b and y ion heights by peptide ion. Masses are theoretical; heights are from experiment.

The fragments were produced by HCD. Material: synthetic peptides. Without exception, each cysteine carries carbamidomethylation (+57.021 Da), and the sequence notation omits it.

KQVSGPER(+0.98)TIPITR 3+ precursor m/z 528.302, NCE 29
175.119 <2> <y1+>
243.655 <16> <y4++>
276.167 <2> <y2+>
300.197 <1> <y5++>
356.229 <6> <b3+>
363.693 <1> <b7++>
389.251 <2> <y3+>
442.235 <2> <b8++>
443.261 <2> <b4+>
486.303 <100> <y4+>
492.759 <4> <b9++>
500.283 <6> <b5+>
599.388 <8> <y5+>
700.435 <17> <y6+>
726.378 <9> <b7+>
857.520 <1> <y7+>
883.463 <2> <b8+>
984.511 <5> <b9+>
1097.595 <1> <b10+>

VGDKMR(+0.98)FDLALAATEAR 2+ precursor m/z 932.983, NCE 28
175.119 <3> <y1+>
246.156 <10> <y2+>
272.124 <2> <b3+>
400.219 <22> <b4+>
476.246 <10> <y4+>
531.260 <30> <b5+>
547.283 <20> <y5+>
618.321 <22> <y6+>
688.345 <7> <b6+>
731.405 <19> <y7+>
797.424 <8> <y14++>
802.442 <30> <y8+>
835.413 <4> <b7+>
883.449 <4> <y16++>
915.526 <30> <y9+>
950.440 <3> <b8+>
1030.553 <42> <y10+>
1177.621 <100> <y11+>
1334.706 <8> <y12+>
1465.747 <12> <y13+>

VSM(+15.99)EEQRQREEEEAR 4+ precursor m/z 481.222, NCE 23
187.108 <3> <b2+>
246.156 <2> <y2+>
444.220 <3> <y10+++>
487.234 <2> <y11+++>
530.249 <5> <y12+++>
579.260 <28> <y13+++>
608.271 <100> <y14+++>

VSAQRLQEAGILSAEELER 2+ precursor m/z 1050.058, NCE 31
175.119 <100> <y1+>
417.246 <56> <y3+>
542.305 <21> <b5+>
546.288 <45> <y4+>
655.389 <9> <b6+>
675.331 <9> <y5+>
746.368 <9> <y6+>
833.400 <38> <y7+>
857.460 <8> <y15++>
912.490 <69> <b8+>
921.489 <8> <y16++>
946.484 <12> <y8+>
957.008 <11> <y17++>
983.527 <15> <b9+>
1040.548 <28> <b10+>
1116.589 <45> <y10+>
1153.632 <24> <b11+>
1187.627 <70> <y11+>
1266.716 <26> <b12+>
1316.669 <13> <y12+>
1444.728 <12> <y13+>
1553.828 <29> <b15+>
1557.812 <8> <y14+>
1682.871 <29> <b16+>
1924.997 <28> <b18+>

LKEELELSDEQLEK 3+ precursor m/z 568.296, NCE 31
147.113 <15> <y1+>
242.186 <8> <b2+>
276.155 <8> <y2+>
371.229 <4> <b3+>
371.703 <6> <b6++>
389.239 <12> <y3+>
424.703 <3> <y7++>
471.761 <2> <b8++>
481.245 <4> <y8++>
500.271 <18> <b4+>
517.298 <11> <y4+>
613.356 <17> <b5+>
646.341 <28> <y5+>
742.398 <59> <b6+>
761.368 <54> <y6+>
795.399 <2> <y13++>
848.400 <100> <y7+>
855.482 <10> <b7+>
961.484 <25> <y8+>
1090.526 <2> <y9+>

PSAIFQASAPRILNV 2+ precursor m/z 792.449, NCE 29
185.092 <11> <b2+>
232.129 <5> <y2+>
256.129 <71> <b3+>
345.213 <2> <y3+>
369.213 <46> <b4+>
516.282 <19> <b5+>
608.346 <2> <y11++>
614.398 <2> <y5+>
620.346 <3> <b12++>
644.340 <15> <b6+>
676.888 <8> <b13++>
711.451 <50> <y6+>
715.377 <12> <b7+>
733.909 <6> <b14++>
782.488 <23> <y7+>
802.409 <6> <b8+>
869.520 <64> <y8+>
873.446 <7> <b9+>
940.557 <80> <y9+>
1068.616 <66> <y10+>
1215.684 <100> <y11+>
1328.769 <16> <y12+>
1352.769 <3> <b13+>
1399.806 <9> <y13+>
1486.838 <8> <y14+>

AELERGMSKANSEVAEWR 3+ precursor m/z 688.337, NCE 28
175.119 <15> <y1+>
201.087 <31> <b2+>
314.171 <4> <b3+>
361.198 <100> <y2+>
490.241 <11> <y3+>
501.755 <12> <b9++>
537.274 <62> <b10++>
561.278 <63> <y4+>
594.296 <35> <b11++>
595.302 <6> <y10++>
599.315 <6> <b5+>
637.812 <5> <b12++>
638.818 <5> <y11++>
660.346 <78> <y5+>
702.333 <18> <b13++>
732.849 <4> <y13++>
751.867 <15> <b14++>
787.377 <38> <b7+>
789.389 <47> <y6+>
851.907 <46> <b16++>
874.409 <41> <b8+>
875.420 <14> <y15++>
876.421 <65> <y7+>
931.963 <26> <y16++>
990.464 <65> <y8+>
1002.504 <33> <b9+>
1061.501 <39> <y9+>
1073.541 <7> <b10+>
1187.584 <5> <b11+>

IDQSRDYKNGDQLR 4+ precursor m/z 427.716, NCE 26
175.119 <2> <y1+>
229.118 <3> <b2+>
288.203 <2> <y2+>
415.728 <2> <y7++>
416.262 <5> <y3+>
451.229 <3> <y11+++>
493.915 <18> <y12+++>
497.259 <14> <y8++>
531.289 <2> <y4+>
532.257 <100> <y13+++>
588.310 <10> <y5+>
676.339 <4> <y11++>
702.353 <12> <y6+>